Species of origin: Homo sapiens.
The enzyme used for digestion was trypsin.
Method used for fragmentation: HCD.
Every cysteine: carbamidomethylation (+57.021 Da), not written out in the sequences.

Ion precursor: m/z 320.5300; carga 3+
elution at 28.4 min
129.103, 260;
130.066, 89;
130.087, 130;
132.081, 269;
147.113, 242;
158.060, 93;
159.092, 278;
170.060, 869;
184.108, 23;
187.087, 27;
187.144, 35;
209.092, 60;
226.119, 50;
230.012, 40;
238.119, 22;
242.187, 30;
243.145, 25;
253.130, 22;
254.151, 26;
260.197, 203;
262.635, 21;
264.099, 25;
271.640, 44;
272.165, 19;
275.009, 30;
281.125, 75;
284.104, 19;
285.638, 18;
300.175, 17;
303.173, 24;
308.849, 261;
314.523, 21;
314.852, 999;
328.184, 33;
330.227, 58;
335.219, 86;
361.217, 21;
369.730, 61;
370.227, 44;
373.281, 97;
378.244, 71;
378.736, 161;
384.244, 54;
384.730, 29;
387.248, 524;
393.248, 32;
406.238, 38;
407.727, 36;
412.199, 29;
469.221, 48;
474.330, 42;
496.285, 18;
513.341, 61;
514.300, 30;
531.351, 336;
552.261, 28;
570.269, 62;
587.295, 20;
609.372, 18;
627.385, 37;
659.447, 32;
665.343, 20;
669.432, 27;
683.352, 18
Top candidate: WNKGTILK
Est. probability: 99%
Calculated mass: 958.5600 Da
Bonds covered: 7 of 7
Stretches of unproven order: none
Ions assigned:
129.103, 260 y1-H2O;
130.066, 89 ?;
130.087, 130 y1-NH3;
132.081, 269 ?;
147.113, 242 y1;
158.060, 93 ?;
159.092, 278 Imm-W;
170.060, 869 ?;
184.108, 23 ?;
187.087, 27 ?;
187.144, 35 y3^2+;
209.092, 60 ?;
226.119, 50 ?;
230.012, 40 ?;
238.119, 22 ?;
242.187, 30 y2-H2O;
243.145, 25 NK internal;
253.130, 22 ?;
254.151, 26 ?;
260.197, 203 y2;
262.635, 21 ?;
264.099, 25 ?;
271.640, 44 ?;
272.165, 19 ?;
275.009, 30 ?;
281.125, 75 ?;
284.104, 19 b2-NH3;
285.638, 18 b5-NH3^2+;
300.175, 17 ?;
303.173, 24 ?;
308.849, 261 ?;
314.523, 21 prec-H2O^3+;
314.852, 999 prec-NH3^3+;
328.184, 33 ?;
330.227, 58 y6^2+;
335.219, 86 ?;
361.217, 21 ?;
369.730, 61 ?;
370.227, 44 ?;
373.281, 97 y3;
378.244, 71 y7-H2O^2+;
378.736, 161 y7-NH3^2+;
384.244, 54 ?;
384.730, 29 ?;
387.248, 524 y7^2+;
393.248, 32 ?;
406.238, 38 ?;
407.727, 36 ?;
412.199, 29 b3-NH3;
469.221, 48 b4-NH3;
474.330, 42 y4;
496.285, 18 ?;
513.341, 61 y5-H2O;
514.300, 30 ?;
531.351, 336 y5;
552.261, 28 ?;
570.269, 62 b5-NH3;
587.295, 20 b5;
609.372, 18 ?;
627.385, 37 ?;
659.447, 32 y6;
665.343, 20 ?;
669.432, 27 ?;
683.352, 18 b6-NH3